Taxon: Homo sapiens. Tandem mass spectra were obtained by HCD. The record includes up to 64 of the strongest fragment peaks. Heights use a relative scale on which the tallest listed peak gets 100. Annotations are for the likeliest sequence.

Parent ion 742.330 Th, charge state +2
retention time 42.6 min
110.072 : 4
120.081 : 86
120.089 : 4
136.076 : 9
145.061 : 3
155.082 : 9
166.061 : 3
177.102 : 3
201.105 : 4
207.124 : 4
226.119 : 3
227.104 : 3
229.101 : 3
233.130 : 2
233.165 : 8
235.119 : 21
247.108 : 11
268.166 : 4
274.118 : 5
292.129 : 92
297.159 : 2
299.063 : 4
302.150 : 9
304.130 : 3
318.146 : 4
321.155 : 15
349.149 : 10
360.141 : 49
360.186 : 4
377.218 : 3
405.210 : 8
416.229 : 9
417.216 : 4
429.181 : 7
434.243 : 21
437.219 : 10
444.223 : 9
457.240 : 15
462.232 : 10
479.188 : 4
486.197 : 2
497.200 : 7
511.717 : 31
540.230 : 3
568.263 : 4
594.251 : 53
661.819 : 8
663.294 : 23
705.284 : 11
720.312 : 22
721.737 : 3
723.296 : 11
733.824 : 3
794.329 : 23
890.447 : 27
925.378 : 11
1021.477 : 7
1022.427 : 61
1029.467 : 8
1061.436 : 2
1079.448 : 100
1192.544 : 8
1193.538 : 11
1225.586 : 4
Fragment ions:
* 1079.45 = y10
* 292.13 = b3
* 120.08 = imm F
* 1022.43 = y9
* 594.25 = y5
* 360.14 = y3
* 511.72 = y9(2+)
* 663.29 = int. PMAEPH
* 794.33 = y7
* 235.12 = int. PH
* 434.24 = a5
* 723.30 = y6
* 1193.54 = y11+i
* 705.28 = y6-H2O
* 925.38 = y8
* 462.23 = b5
* 155.08 = int. GP
* 444.22 = b5-H2O
* 1192.54 = y11
* 405.21 = b4
* 497.20 = y4
* 429.18 = int. PMAE
* 274.12 = b3-H2O
* 268.17 = int. LGP
* 207.12 = int. PH-CO
* 201.11 = int. PM-CO
* 479.19 = y4-H2O
* 110.07 = imm H
* 229.10 = int. PM
* 377.22 = a4
* 733.82 = precursor-NH3(2+)
* 540.23 = y10(2+)
* 227.10 = int. EP
* 145.06 = b2
* 1061.44 = y10-H2O
Top hit: SGFLGPMAEPHPED
Probability correct: 99%
Next best: none in contention
PTMs: none
Share of listed intensity explained: 77%
Cleavages seen: 10 of 13
From protein: Transcription factor Gibbin (AHDC1, Q5TGY3)